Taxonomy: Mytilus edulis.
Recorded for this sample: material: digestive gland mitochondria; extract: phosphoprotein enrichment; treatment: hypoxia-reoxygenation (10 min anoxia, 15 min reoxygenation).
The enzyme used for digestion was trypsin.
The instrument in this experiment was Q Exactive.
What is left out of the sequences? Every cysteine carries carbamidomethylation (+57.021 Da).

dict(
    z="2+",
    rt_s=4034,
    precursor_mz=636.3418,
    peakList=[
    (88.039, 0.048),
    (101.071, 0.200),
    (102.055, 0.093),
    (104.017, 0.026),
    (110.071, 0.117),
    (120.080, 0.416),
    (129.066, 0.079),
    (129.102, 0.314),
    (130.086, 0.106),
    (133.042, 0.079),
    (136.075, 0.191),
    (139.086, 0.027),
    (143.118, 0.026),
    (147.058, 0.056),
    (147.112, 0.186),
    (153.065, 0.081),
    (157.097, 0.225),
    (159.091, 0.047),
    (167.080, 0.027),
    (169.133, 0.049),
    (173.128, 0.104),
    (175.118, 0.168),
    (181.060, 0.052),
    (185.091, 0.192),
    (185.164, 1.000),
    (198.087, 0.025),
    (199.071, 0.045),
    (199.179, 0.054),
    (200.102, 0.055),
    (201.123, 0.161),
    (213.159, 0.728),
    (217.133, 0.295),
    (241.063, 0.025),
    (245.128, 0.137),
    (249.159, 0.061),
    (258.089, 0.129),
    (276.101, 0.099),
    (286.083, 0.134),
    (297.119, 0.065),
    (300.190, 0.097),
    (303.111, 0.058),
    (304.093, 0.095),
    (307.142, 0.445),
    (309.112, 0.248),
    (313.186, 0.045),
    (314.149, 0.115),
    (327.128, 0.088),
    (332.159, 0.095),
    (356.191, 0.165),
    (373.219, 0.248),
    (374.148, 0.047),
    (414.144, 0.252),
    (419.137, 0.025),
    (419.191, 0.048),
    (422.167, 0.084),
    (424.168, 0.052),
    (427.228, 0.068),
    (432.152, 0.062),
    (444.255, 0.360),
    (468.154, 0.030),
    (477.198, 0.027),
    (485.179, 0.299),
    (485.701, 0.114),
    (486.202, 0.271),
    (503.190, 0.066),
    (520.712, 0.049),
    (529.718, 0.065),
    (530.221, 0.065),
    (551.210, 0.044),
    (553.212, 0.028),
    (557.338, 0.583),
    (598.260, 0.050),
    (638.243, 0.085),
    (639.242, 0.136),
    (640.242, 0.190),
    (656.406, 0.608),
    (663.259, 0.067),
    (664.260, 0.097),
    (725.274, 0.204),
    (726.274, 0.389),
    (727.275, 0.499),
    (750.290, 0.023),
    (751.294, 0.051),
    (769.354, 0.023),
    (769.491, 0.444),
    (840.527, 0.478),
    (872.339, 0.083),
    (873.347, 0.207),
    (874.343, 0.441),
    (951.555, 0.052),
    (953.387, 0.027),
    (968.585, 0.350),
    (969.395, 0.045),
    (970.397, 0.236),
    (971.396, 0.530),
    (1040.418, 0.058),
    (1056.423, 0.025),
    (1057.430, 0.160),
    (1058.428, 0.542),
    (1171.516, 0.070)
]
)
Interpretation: E[Methyl]CQALVLAPTR (prob. 90%)
Mods: methylation on E1
Elemental formula: C54H94N16O17S
Theoretical neutral mass: 1270.6704 Da
Mass error: -1.0 ppm
Intensity explained: 30%
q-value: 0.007
Precursor neutral mass: 1270.669 Da
Order taken from the database: E1-C2, P9-T10
Explained peaks: 175.118 (y1), 373.219 (y3), 444.255 (y4), 557.338 (y5), 656.406 (y6), 769.491 (y7), 840.527 (y8), 968.585 (y9), 304.093 (b2), 432.152 (b3), 503.190 (b4), 356.191 (y3-NH3), 427.228 (y4-NH3), 951.555 (y9-NH3), 286.083 (b2-H2O), 414.144 (b3-H2O), 485.179 (b4-H2O), 598.260 (b5-H2O), 276.101 (a2), 313.186 (int QAL), 101.071 (imm Q), 133.042 (imm C(cam))